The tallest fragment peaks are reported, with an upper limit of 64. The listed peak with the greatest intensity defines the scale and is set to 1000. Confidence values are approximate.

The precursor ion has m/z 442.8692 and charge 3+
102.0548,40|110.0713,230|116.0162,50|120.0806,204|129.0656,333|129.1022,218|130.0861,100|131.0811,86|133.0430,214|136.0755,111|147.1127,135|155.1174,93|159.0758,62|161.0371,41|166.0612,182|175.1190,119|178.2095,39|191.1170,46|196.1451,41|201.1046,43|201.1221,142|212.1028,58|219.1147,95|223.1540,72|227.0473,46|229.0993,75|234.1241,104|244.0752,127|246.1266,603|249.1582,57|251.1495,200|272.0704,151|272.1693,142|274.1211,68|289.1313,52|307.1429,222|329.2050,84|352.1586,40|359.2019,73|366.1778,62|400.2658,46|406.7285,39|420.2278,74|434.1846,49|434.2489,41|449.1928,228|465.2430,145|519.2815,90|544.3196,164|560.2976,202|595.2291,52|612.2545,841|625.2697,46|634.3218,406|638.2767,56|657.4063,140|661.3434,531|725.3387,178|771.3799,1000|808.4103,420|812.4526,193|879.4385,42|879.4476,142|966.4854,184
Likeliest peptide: EC(+57.02)ASAFTC(+57.02)KPR (confident, 99%)
PTMs: carbamidomethylation on C2 and carbamidomethylation on C8 | Elemental formula: C54H87N17O18S2 | Theoretical neutral mass: 1325.5856 Da | Precursor error: +0.1 ppm | Explained intensity: 24% | Cleavages seen: 8 of 10 | Stretches of unproven order: E1-A3
Peak annotations: 102.0548: a1; 120.0806: imm(F); 133.0430: imm(C(cam)); 175.1190: y1; 272.0704: b2-18; 272.1693: y2; 400.2658: y3; 560.2976: y4; 661.3434: y5; 808.4103: y6; 879.4476: y7; 966.4854: y8

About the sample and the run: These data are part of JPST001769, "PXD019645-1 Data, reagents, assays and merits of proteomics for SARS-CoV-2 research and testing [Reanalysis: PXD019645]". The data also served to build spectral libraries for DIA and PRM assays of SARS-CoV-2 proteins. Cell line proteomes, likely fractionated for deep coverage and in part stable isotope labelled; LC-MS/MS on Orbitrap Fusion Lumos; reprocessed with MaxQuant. enzyme=trypsin. Recorded on Orbitrap Fusion Lumos.